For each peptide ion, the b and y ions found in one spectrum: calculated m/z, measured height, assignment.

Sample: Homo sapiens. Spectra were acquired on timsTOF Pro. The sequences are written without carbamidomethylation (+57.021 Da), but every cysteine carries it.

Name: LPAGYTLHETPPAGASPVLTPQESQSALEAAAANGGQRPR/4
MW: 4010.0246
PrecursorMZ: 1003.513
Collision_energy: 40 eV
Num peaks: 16
603.314 25 b6
670.374 30 y6
691.368 33 y14 2+
782.394 52 b16 2+
842.430 26 y17 2+
853.457 16 b8
880.454 31 b18 2+
906.951 28 y18 2+
987.520 41 b20 2+
1019.507 100 y20 2+
1070.031 20 y21 2+
1083.547 24 b10
1126.573 44 y22 2+
1224.633 35 y24 2+
1332.178 27 y27 2+
1416.223 31 y29 2+

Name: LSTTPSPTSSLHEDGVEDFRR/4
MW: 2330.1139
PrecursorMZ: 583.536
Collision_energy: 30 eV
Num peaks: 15
361.683 32 y5 2+
439.728 95 y7 2+
478.288 58 y3
630.292 58 y10 2+
686.834 100 y11 2+
730.350 20 y12 2+
755.855 58 b15 2+
773.866 32 y13 2+
805.389 27 b16 2+
824.390 76 y14 2+
872.916 83 y15 2+
878.448 34 y7
916.432 74 y16 2+
964.958 49 y17 2+
1259.576 48 y10

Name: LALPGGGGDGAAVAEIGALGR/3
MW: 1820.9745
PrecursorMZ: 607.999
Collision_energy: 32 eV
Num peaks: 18
232.140 16 y2
345.224 37 y3
416.262 27 y4
473.283 78 y5
509.308 29 b6
514.298 23 y11 2+
566.330 35 b7
586.367 80 y6
715.410 100 y7
762.892 41 y18 2+
786.447 33 y8
795.400 42 b10
866.437 22 b11
885.515 28 y9
937.474 17 b12
956.552 24 y10
1036.542 30 b13
1236.622 40 b15

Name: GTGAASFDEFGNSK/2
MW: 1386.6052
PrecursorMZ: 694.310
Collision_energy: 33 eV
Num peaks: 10
287.135 77 b4
348.188 85 y3
405.209 100 y4
552.278 59 y5
681.320 84 y6
796.347 68 y7
943.416 46 y8
1030.448 85 y9
1101.485 66 y10
1229.543 56 y12

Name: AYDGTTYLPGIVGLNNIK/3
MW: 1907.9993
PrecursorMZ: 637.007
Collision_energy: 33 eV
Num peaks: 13
350.135 66 b3
374.240 29 y3
488.283 57 y4
512.811 100 y10 2+
601.367 55 y5
609.251 52 b6
658.388 31 y6
757.457 55 y7
870.541 28 y8
885.399 17 b8
927.562 20 y9
982.452 15 b9
1024.615 36 y10

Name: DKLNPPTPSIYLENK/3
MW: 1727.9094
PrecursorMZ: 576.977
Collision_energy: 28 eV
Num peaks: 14
261.156 100 y2
357.213 82 b3
390.198 93 y3
471.256 50 b4
482.261 68 y8 2+
503.282 90 y4
568.309 69 b5
629.838 77 y11 2+
666.346 65 y5
766.409 91 b7
779.430 78 y6
866.462 66 y7
963.515 70 y8
1064.562 20 y9

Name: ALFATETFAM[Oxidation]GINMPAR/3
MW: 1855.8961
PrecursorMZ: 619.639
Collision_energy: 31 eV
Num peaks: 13
246.156 63 y2
332.197 65 b3
343.209 44 y3
403.234 75 b4
474.249 42 y4
488.739 51 y9 2+
588.292 100 y5
701.376 63 y6
758.398 79 y7
893.437 51 y16 2+
905.433 55 y8
952.477 51 b9
976.470 32 y9

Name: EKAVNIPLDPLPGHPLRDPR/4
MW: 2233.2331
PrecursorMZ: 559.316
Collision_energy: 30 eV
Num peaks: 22
258.145 23 b2
272.172 100 y2
328.192 22 b6 2+
329.182 27 b3
387.199 28 y3
428.250 30 b4
474.262 28 y8 2+
522.789 83 y9 2+
539.301 34 b10 2+
542.293 40 b5
543.300 22 y4
627.857 32 y11 2+
655.377 36 b6
656.384 14 y5
685.370 40 y12 2+
741.912 20 y13 2+
752.430 6 b7
753.437 29 y6
790.439 38 y14 2+
865.514 20 b8
953.536 11 y17 2+
980.541 24 b9

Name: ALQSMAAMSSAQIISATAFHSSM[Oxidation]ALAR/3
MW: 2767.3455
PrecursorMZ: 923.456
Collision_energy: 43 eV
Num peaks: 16
400.219 60 b4
531.260 100 b5
602.297 22 b6
664.345 48 y6
673.334 42 b7
804.374 37 b8
860.446 88 y16 2+
888.436 26 y8
939.481 79 y18 2+
982.997 55 y19 2+
1035.504 60 y9
1084.035 98 y21 2+
1119.554 45 y22 2+
1207.589 66 y11
1365.658 35 y13
1478.742 52 y14